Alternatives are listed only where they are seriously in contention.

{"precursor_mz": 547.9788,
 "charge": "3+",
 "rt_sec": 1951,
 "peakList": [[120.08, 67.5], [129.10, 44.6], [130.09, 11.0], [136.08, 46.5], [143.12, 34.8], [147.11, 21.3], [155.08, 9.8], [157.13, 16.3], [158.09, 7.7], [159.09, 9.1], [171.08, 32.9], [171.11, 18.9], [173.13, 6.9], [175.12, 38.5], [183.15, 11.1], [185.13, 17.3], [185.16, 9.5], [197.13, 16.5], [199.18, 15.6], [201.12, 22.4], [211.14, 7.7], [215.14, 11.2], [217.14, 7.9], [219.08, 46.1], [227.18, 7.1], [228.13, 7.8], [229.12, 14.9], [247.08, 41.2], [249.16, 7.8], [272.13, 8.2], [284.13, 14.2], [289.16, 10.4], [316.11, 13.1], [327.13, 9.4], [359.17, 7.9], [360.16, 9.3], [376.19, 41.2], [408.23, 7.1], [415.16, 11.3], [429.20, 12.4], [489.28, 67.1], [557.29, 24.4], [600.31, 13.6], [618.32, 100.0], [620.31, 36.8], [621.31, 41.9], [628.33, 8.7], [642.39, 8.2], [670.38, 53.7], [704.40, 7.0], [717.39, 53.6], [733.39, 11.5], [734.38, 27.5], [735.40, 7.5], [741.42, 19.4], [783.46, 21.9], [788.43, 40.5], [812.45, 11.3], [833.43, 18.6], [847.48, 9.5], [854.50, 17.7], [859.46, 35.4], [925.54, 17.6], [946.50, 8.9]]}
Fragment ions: y1 175.12, y2 289.16, y3 376.19, y4 489.28, y5 618.32, y6 717.39, y7 788.43, y8 859.46, b5 557.29, b6 670.38, b7 783.46, b8 854.50, b9 925.54, y1-NH3 158.09, y2-NH3 272.13, y3-NH3 359.17, y5-H2O 600.31, a6 642.39, DEA internal 316.11, DEAI internal 429.20
Assignment: IKDEAIIAAVELSNR
Reliability: 98%
Chemical formula: C71H124N20O24
Precursor mass error: +2.9 ppm
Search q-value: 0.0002
Measured neutral mass: 1640.915 Da
Order not shown by the fragments: I1-A5

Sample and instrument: The protein sample was treated with trypsin for digestion. MS2 spectra: HCD, acquired on Q Exactive HF.